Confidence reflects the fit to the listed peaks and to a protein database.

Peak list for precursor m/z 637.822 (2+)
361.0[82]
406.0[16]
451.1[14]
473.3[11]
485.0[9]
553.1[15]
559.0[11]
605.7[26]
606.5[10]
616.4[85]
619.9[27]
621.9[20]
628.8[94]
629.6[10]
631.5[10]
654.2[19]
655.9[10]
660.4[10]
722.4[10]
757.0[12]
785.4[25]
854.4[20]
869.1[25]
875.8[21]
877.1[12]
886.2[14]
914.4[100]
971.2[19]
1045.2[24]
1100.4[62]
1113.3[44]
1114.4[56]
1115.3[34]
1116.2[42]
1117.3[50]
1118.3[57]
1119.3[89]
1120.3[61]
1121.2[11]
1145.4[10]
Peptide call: [+304.2071]-TFTMEGER
Confidence: firm
Formula: C48[13C]7H88N12[15N]2O18S
Explained intensity: 37%
Precursor neutral mass: 1273.629 Da
Order not fixed by the main ion series: none
Peak identities: y3 at 361.0 | y6 at 722.4 | y7 at 869.1 | b1 at 406.0 | b2 at 553.1 | b3 at 654.2 | b4 at 785.4 | b5 at 914.4 | b6 at 971.2 | b7 at 1100.4 | precursor-H2O++ at 628.8

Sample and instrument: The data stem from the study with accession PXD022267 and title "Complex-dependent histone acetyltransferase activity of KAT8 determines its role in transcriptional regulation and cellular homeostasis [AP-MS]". Derived from Homo sapiens. Anti-FLAG M2 immunoprecipitation from THP-1 lysates, on-bead LysC/trypsin digestion, TMTpro 16-plex labelling, high-pH reversed-phase fractionation into superfractions; nanoAcquity UPLC, 50 cm EasySpray column, Orbitrap Fusion Lumos SPS-MS3. Conditions of this sample: strain: THP-1; material: cells, anti-FLAG immunoprecipitate; treatment: anti-FLAG pull-down; mixed bait: parental, FLAG-KANSL2, FLAG-KANSL3, FLAG-KAT8. The protease used was trypsin. Instrument: Orbitrap Fusion Lumos (fragmentation by CID). Expect fragment mass errors of up to 0.5 m/z.